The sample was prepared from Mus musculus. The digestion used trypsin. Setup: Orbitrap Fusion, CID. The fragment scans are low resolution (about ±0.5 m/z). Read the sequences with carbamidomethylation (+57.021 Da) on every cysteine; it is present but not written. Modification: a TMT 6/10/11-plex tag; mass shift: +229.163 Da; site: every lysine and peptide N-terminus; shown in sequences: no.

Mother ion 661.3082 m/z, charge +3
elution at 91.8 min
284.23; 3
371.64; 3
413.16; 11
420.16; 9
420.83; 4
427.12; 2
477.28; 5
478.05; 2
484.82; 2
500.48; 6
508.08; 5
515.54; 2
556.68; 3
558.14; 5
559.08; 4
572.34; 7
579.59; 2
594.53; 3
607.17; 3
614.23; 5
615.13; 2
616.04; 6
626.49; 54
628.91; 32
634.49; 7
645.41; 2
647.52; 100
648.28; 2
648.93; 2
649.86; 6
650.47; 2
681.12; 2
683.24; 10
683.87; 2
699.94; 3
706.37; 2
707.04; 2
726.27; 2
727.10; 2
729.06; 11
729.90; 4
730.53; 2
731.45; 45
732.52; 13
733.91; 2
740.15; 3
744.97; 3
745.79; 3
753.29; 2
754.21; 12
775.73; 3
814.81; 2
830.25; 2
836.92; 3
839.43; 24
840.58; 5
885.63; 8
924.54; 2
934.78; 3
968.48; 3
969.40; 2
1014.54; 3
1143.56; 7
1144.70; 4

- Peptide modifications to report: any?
  The answer is yes: phosphorylation on S14.

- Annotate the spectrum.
  y4 = 477.28 | y5 +H = 614.23 | y7 +PQ = 839.43 | y7^2 = 420.16 | y8 +E = 968.48 | y8^2 = 484.82 | y11^2 +PGE = 626.49 | b5 = 731.45 | b8 +PGE = 1014.54 | b9 +E = 1143.56 | b9^2 = 572.34 | y9-H3PO4^2 = 500.48 | p-H3PO4^3 = 628.91 | y5 isotope = 615.13 | b5 isotope = 732.52 | y7 isotope = 840.58 | y8 isotope = 969.40 | b9 isotope = 1144.70

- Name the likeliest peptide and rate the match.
  ATLSEPGEEPQHPS(ph)PP
Match confidence: firm, 99%

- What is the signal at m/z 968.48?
  mz=968.48; ion=y8; description=the last 8 residues (EPQHPSPP), charge 1+